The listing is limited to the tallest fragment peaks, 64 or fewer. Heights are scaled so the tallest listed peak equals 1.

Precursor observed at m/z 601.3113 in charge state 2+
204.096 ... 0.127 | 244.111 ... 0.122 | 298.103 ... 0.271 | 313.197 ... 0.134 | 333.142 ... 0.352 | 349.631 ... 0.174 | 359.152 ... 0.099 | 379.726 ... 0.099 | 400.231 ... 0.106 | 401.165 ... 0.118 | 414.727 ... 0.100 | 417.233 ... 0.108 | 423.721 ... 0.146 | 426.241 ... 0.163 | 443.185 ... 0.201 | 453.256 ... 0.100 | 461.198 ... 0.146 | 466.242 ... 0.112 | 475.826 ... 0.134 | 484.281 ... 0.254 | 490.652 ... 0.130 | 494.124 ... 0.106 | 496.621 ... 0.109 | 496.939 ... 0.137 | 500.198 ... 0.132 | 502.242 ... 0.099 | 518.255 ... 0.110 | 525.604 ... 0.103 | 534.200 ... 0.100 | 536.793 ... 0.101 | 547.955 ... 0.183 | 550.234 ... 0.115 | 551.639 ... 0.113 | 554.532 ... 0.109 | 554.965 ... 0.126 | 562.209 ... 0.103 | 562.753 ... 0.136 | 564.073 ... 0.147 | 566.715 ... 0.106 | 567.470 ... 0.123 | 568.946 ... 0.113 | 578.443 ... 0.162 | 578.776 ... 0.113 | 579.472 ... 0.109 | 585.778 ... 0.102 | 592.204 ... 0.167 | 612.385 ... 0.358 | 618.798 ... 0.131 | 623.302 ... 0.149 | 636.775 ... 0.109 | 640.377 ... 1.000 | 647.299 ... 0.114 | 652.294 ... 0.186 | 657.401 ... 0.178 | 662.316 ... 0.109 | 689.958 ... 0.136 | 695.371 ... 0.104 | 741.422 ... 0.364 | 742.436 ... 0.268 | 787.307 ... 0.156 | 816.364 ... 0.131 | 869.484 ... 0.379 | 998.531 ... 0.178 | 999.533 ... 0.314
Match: VVERGVTQEGQ
Conf.: very high, 99%
PTMs: none
Molecular formula: C49H84N16O19
Calculated monoisotopic mass: 1200.6099 Da
Explained intensity: 35%
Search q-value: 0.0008
Protein: Seed biotin-containing protein SBP65 (LOC101504303, A0A1S2XET4)
Position in protein: 595-605
Observed mass: 1200.608 Da
Order taken from the database: E3-R4, G5-V6, G10-Q11
Peak annotations:
204.096	y2
313.197	RGV internal
333.142	y3
426.241	b8-H2O++
443.185	y4-H2O
461.198	y4
484.281	b4
502.242	y9++
612.385	a6
640.377	b6
741.422	b7
869.484	b8
998.531	b9

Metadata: The study examines how germination, homogenisation of sprouts and co-incubation of homogenates from different species enhance proteolysis of seed proteins. Peptides released from chickpea, lentil, mung bean and broccoli were profiled in soaked seeds, sprouted seeds, and homogenised sprouts incubated alone or mixed with other species. MS/MS acquired on timsTOF Pro.